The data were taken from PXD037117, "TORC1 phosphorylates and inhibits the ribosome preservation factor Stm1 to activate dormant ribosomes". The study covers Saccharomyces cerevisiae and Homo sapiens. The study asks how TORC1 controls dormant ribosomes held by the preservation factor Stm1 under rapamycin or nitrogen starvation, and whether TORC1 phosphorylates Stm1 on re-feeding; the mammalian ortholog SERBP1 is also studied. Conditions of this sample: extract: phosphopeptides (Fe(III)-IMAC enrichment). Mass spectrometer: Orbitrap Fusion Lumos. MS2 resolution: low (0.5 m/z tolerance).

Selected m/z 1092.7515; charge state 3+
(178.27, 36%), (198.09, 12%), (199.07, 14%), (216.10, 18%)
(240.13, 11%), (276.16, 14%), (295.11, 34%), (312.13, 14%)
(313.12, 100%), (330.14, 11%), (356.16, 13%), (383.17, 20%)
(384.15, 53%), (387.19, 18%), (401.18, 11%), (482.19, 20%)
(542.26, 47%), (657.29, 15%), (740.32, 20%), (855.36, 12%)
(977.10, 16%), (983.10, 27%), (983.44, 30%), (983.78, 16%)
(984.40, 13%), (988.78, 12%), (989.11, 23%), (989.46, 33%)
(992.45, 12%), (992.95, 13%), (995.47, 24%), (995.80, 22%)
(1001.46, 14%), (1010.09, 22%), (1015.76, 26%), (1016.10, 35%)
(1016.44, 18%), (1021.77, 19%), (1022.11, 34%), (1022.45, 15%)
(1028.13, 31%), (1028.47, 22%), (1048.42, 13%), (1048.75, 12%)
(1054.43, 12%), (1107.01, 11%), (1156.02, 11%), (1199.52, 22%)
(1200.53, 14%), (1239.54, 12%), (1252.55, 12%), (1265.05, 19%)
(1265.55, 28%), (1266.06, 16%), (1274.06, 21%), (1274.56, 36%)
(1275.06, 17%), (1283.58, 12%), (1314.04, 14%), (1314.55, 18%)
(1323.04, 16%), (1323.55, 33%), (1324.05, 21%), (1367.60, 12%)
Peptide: unknown
Observed mass: 3275.233 Da